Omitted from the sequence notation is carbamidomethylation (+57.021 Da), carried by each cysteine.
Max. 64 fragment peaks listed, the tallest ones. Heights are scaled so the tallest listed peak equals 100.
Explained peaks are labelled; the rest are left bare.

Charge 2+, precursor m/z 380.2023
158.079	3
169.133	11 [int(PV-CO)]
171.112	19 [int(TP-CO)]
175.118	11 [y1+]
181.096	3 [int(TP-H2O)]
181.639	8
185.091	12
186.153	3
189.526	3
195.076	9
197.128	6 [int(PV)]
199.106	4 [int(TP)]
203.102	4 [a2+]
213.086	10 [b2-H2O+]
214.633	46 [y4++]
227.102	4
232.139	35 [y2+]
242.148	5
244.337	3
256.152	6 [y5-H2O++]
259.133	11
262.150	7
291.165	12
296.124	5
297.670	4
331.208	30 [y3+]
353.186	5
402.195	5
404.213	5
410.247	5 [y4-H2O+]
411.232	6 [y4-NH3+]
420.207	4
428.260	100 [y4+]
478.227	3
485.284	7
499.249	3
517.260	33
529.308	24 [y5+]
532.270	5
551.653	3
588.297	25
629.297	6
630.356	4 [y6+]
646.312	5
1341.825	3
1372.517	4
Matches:
1) ETTPVGR (99%)
Molecular formula: C31H54N10O12
Matched intensity: 61%
Backbone bonds with an ion: 6 of 6
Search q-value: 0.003
Protein's organism: Saccharomyces cerevisiae
Precursor neutral mass: 758.390 Da
Peptide ends: one end was not made by the enzyme
Stretches of unproven order: none

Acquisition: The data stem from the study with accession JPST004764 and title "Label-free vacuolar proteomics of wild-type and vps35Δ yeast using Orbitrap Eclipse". In terms of species, the sample is from Saccharomyces cerevisiae. Recorded for this sample: strain: BY4741; material: isolated vacuoles; genotype: wild type; time: stationary phase. For digestion, trypsin was used. The peptide ions were fragmented by HCD; the mass spectrometer was Orbitrap Eclipse.